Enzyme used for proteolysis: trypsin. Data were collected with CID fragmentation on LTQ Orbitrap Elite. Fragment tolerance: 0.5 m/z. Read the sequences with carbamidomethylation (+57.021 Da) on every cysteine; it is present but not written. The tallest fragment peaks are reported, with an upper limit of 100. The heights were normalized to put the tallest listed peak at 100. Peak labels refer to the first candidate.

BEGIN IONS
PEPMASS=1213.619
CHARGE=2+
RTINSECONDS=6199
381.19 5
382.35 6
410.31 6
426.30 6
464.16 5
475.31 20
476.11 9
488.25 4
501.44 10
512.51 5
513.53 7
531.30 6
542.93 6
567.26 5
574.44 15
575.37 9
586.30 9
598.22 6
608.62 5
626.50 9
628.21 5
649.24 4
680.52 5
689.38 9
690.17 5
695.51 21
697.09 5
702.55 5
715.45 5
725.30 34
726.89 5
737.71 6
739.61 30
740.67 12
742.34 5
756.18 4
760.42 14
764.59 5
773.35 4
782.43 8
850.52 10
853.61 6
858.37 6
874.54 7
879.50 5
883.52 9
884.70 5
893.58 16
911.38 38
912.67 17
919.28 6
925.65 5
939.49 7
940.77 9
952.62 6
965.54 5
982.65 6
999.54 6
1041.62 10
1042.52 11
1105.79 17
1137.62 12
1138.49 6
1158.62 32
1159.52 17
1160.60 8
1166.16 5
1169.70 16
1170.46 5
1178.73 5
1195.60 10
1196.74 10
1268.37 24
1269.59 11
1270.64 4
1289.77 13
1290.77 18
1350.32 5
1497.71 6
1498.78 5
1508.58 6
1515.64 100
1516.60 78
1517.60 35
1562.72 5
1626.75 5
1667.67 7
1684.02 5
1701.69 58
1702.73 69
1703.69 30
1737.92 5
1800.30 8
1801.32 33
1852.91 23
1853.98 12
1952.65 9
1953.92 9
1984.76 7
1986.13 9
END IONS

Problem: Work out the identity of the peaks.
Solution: {"1515.64": "y14", "1516.60": "y14 isotope", "1702.73": "y16 isotope", "1701.69": "y16", "911.38": "b9", "725.30": "b7", "1158.62": "y11", "1852.91": "b18", "475.31": "y4", "1159.52": "y11 isotope", "1105.79": "y21++", "893.58": "b9-H2O", "574.44": "y5", "760.42": "y7", "1289.77": "y12", "1137.62": "b11", "1853.98": "b18 isotope", "1041.62": "y20++", "626.50": "b6", "883.52": "a9", "689.38": "y6", "782.43": "b8", "1138.49": "b11 isotope", "1497.71": "y14-H2O", "764.59": "b8-H2O", "1737.92": "b17", "1626.75": "y15-H2O", "742.34": "y7-H2O"}

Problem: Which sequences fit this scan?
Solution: SEKPAIVGEPEMPSTIADVAQEK - 0.99

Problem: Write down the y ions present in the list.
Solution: y4, y5, y6, y7, y11, y12, y14, y16, y20 and y21.